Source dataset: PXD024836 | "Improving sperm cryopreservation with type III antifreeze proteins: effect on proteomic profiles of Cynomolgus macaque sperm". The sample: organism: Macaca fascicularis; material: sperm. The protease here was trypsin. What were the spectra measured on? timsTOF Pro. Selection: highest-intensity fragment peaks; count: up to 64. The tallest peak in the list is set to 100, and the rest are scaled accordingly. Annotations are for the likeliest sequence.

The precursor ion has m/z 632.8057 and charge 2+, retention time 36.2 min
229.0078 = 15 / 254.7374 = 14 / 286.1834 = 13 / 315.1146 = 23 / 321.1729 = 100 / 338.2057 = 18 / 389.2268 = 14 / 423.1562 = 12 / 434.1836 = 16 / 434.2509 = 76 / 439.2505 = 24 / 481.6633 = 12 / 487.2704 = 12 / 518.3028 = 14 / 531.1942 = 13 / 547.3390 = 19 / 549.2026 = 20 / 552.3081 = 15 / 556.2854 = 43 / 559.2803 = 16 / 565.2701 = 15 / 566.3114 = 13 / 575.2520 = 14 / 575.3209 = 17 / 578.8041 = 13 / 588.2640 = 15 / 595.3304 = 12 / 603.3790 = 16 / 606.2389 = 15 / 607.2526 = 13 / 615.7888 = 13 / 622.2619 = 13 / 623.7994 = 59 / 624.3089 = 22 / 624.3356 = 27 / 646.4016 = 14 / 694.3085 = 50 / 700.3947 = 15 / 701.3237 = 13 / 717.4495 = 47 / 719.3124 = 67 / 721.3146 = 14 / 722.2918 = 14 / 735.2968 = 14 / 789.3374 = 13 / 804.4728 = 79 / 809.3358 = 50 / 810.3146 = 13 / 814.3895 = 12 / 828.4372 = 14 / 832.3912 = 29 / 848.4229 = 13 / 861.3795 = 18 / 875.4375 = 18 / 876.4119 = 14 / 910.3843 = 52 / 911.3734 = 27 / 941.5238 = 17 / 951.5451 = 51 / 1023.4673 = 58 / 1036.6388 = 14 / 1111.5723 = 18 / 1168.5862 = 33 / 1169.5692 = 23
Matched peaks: y4 at 565.2701, y5 +E at 694.3085, y6 +D at 809.3358, y7 +T at 910.3843, y8 +L at 1023.4673, b3-NH3 at 338.2057, b4-NH3 at 439.2505, p-H2O²⁺ at 623.7994
Top candidate: QILTDEQFDR
Match confidence: 0.99
Mods: none
Elemental formula: C54H85N15O20
Precursor mass error: -10.0 ppm
Share of listed intensity explained: 21%
Bond coverage: 5 of 9
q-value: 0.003
Observed mass: 1263.597 Da
Cleavage: one end was not made by the enzyme